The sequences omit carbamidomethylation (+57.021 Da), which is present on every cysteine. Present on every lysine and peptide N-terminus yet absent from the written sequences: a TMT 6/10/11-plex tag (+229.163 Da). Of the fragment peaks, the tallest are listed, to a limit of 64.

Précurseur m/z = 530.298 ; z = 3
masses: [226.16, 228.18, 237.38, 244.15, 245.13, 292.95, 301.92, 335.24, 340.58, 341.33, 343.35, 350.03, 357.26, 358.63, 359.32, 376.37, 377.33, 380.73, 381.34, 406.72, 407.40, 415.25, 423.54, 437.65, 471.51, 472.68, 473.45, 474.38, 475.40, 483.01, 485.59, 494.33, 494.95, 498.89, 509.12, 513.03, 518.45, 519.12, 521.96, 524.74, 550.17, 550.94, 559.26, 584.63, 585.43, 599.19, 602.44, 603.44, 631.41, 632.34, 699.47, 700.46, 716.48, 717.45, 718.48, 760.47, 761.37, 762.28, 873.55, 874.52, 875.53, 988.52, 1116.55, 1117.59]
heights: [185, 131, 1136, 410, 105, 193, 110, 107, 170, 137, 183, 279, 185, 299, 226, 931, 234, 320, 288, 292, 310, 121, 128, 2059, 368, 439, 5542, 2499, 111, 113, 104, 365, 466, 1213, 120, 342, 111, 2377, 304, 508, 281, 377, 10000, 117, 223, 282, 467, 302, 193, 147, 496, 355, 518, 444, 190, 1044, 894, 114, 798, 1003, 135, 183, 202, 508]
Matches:
  IGACELNEPK (very high, 99%)
Modifications: only the fixed ones
Molecular formula: C63[13C]8H119N15[15N]2O21S
Explained intensity: 57%
From protein: ATP-dependent RNA helicase DHX29 (DHX29, Q7Z478)
Residues: 1056-1065
Neutral mass: 1587.872 Da
Order taken from the database: I1-E5
Ions assigned: 559.26 b(8)^2+ | 473.45 y(2) | 437.65 b(6)^2+ | 237.38 y(2)^2+ | 760.47 b(5) | 376.37 y(1) | 873.55 b(6) | 716.48 y(4) | 699.47 y(4)-17 | 602.44 y(3) | 494.33 b(7)^2+ | 380.73 b(5)^2+ | 377.33 y(1) isotope | 585.43 y(3)-17 | 1116.55 b(8)

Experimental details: Source organism: Homo sapiens. Experimental condition: run type: fraction series; strain: Jurkat; material: cells; health: T-cell acute lymphoblastic leukemia cell line; time: 4 hours; tmt channels: vehicle (DMSO) x3, ALV1 1 µM, ALV2 1 µM; fraction: 23. The proteins were cleaved with trypsin. Instrument = Orbitrap Fusion Lumos; fragmentation = CID. Expect fragment mass errors of up to 0.5 m/z.